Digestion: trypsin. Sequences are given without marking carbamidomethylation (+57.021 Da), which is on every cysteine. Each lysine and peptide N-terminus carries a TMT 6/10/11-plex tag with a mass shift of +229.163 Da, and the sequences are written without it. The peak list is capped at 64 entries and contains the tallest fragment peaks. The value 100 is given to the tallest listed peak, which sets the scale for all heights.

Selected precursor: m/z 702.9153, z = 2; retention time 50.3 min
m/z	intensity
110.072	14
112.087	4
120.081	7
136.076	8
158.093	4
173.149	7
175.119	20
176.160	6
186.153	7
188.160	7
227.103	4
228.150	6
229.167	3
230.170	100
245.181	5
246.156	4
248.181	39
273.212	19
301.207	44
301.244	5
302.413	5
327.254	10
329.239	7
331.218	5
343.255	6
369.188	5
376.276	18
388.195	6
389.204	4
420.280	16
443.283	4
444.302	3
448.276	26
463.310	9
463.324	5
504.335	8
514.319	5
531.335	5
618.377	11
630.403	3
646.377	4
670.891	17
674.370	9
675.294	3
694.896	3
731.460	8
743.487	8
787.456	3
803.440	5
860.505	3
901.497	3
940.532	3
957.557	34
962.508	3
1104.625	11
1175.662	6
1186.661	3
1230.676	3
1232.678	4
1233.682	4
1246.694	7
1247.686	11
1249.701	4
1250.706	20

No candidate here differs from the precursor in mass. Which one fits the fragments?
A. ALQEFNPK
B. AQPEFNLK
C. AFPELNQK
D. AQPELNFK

C = AFPELNQK.

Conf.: 99%
Ions assigned: {"y1": 376.276, "y2": 504.335, "y3": 618.377, "y4": 731.460, "y5": 860.505, "y6": 957.557, "y7": 1104.625, "b1": 301.207, "b2": 448.276, "b4": 674.370, "b5": 787.456, "b6": 901.497, "y6-NH3": 940.532, "a1": 273.212, "a2": 420.280, "a4": 646.377, "F immonium": 120.081, "tag ion": 230.170}